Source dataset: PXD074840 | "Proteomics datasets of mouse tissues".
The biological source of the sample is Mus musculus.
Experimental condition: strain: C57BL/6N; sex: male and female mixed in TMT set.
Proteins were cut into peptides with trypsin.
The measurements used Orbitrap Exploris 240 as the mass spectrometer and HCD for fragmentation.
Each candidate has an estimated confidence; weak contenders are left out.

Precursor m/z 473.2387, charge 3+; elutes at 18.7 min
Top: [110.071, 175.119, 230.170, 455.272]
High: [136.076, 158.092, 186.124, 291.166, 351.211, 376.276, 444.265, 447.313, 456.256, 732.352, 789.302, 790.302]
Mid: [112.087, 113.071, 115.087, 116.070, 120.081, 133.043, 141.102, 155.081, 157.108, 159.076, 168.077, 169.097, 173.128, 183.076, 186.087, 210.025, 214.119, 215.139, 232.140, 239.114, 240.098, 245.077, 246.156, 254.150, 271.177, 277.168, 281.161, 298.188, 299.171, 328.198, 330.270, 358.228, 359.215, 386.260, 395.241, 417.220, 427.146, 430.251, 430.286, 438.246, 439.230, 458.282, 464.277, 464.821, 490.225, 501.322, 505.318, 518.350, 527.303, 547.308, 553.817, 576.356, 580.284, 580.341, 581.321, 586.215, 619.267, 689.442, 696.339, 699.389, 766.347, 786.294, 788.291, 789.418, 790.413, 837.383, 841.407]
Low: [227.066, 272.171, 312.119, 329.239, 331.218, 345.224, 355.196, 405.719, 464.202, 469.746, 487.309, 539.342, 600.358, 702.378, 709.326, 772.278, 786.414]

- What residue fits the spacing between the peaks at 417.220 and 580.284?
  The residue matching the gap of 163.064 is tyrosine (Y), residue mass 163.063.

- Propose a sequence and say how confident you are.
  [TMT6plex]-VDHAGEYGANR
Conf.: 99%
Other candidates: none found

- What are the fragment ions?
  175.12: y1, 417.22: y4, 580.28: y5, 709.33: y6, 766.35: y7, 837.38: y8, 329.24: b1, 444.27: b2, 581.32: b3, 291.17: b3++, 355.20: b5++, 157.11: y1-H2O, 158.09: y1-NH3, 110.07: immonium H, 112.09: immonium R-NH3, 136.08: immonium Y, 230.17: whole tag